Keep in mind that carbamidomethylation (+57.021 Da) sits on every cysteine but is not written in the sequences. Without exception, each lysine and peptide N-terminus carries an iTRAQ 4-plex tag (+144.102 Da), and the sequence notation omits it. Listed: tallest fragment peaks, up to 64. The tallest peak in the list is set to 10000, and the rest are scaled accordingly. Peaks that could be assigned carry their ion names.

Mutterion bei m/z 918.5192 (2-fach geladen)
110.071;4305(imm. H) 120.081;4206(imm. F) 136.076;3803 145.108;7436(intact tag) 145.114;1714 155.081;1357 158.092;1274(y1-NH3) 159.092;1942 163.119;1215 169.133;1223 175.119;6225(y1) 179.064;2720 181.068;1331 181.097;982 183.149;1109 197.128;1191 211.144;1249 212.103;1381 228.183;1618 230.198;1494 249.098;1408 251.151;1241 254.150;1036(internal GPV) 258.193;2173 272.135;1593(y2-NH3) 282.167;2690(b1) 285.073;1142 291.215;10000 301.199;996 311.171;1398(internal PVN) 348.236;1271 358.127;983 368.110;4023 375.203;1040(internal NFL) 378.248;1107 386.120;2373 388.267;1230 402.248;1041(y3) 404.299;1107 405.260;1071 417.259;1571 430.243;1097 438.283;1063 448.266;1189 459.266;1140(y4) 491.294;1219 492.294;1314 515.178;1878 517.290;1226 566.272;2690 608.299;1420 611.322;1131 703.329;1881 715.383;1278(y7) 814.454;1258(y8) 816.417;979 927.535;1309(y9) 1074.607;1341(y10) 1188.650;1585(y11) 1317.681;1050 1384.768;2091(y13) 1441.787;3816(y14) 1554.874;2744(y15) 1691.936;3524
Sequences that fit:
#1 HLGPVNFLVNAAGINR (prob. 99%)
Chemical formula: C80[13C]3H134N25[15N]O21 | Calculated monoisotopic mass: 1835.0288 Da | Matched intensity: 39% | Bonds covered: 11 of 15 | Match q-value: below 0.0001 | Organism: Mus musculus | Neutral mass: 1835.024 Da | Order not fixed by the main ion series: P4-V5, N10-A12, I14-N15

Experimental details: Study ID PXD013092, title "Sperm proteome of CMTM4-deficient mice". This one is from Mus musculus. Sample details: material: sperm; itraq mix: Cmtm4 knockout and wild type. For digestion, trypsin was used. Instrument: Q Exactive.